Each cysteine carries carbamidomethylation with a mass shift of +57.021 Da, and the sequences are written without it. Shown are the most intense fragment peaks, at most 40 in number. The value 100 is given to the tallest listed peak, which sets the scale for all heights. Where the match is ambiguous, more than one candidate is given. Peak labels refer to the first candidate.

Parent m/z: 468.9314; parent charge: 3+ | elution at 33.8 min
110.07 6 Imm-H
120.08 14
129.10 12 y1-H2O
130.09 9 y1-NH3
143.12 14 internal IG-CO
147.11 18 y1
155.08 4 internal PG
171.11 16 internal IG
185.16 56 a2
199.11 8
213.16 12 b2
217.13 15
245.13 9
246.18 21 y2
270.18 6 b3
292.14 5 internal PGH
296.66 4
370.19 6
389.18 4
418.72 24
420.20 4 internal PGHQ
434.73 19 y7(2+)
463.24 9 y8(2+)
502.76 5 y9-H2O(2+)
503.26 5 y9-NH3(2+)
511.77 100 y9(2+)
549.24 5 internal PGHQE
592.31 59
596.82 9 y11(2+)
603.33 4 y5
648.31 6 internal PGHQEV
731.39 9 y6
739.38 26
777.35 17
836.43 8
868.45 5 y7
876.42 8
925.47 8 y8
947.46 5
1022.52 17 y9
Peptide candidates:
#1 VIGLPGHQEVEVK, probability 99%
Modified residues: none
Chemical formula: C63H105N17O19
Theoretical neutral mass: 1403.7773 Da
Mass error: -3.5 ppm
Matched intensity: 65%

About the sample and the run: Sample details: run type: standard. Which fragmentation method? HCD. Source: synthetic peptides.